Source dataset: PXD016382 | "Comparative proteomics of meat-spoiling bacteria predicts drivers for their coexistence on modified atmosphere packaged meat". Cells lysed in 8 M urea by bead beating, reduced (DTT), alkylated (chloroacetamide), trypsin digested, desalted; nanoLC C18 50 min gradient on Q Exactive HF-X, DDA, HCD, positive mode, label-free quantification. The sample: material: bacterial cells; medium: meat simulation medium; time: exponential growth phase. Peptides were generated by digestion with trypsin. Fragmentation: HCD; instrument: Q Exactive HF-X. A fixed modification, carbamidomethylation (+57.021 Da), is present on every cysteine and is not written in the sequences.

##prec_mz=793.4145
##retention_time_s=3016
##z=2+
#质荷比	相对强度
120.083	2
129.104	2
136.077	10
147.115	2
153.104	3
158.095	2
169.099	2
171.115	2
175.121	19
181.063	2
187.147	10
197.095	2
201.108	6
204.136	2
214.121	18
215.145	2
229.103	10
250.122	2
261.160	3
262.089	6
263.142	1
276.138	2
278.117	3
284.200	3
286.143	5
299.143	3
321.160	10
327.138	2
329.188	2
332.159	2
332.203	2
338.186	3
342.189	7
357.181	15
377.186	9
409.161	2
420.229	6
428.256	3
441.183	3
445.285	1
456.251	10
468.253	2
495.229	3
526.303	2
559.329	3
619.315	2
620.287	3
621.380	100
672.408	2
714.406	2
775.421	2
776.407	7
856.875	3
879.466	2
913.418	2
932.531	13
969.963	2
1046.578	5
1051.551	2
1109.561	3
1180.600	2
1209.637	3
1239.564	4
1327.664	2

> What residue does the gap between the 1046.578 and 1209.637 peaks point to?
For a gap of 163.059, the match is tyrosine (Y), with residue mass 163.063.

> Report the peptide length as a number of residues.
13 residues in total.

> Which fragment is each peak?
129.104: y1-H2O
136.077: imm(Y)
147.115: y1
197.095: b2-NH3
214.121: b2
261.160: y2
377.186: b3
428.256: y4-NH3
441.183: int. NYY
445.285: y4
559.329: y5
672.408: y6
932.531: y8
1046.578: y9
1209.637: y10

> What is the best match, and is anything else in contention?
- VNYYNPYLNLANK (confidence 99%)

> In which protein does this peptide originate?
Acyl-CoA dehydratase activase-related protein (RAK27_08975, A0AAW9JT65, Carnobacterium maltaromaticum), residues 788 to 800.